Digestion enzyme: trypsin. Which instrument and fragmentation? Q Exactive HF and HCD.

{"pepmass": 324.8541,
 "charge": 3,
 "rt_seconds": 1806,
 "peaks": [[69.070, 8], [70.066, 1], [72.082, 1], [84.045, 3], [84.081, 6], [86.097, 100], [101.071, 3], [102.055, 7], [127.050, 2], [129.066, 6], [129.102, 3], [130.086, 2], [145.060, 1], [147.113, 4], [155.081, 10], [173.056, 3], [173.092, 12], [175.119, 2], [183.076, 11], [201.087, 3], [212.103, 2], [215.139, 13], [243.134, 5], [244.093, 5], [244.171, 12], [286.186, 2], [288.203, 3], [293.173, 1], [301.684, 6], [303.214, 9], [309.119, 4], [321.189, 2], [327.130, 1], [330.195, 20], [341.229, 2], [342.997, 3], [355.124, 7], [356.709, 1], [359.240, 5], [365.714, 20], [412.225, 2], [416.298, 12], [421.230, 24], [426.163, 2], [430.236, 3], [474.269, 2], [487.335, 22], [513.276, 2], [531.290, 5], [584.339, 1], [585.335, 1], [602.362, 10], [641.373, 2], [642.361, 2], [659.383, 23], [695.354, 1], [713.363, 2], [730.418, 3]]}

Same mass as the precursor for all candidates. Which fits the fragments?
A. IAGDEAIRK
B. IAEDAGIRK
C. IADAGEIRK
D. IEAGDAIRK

D, IEAGDAIRK. b and y ions that find a matching peak: 6 for A, 6 for B, 6 for C and 13 for D.

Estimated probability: 99%
Annotated peaks: y1 at 147.11, y2 at 303.21, y3 at 416.30, y4 at 487.34, y4++ at 244.17, y5 at 602.36, y5++ at 301.68, y6 at 659.38, y6++ at 330.20, y7 at 730.42, y7++ at 365.71, y8++ at 430.24, b2 at 243.13, y1-H2O at 129.10, y1-NH3 at 130.09, y2-NH3 at 286.19, y5-NH3 at 585.34, y5-NH3++ at 293.17, y6-H2O at 641.37, y6-NH3 at 642.36, y6-H2O++ at 321.19, y7-H2O++ at 356.71, y8-H2O++ at 421.23, a2 at 215.14, int AG-CO at 101.07, int AG at 129.07, int GD-CO at 145.06, int GD at 173.06, int EA-CO at 173.09, int EA-H2O at 183.08, int EA at 201.09, int AGD at 244.09, int AIR at 341.23, imm(E-H2O) at 84.05, imm(K-NH3) at 84.08, imm(L/I) at 86.10, imm(E) at 102.06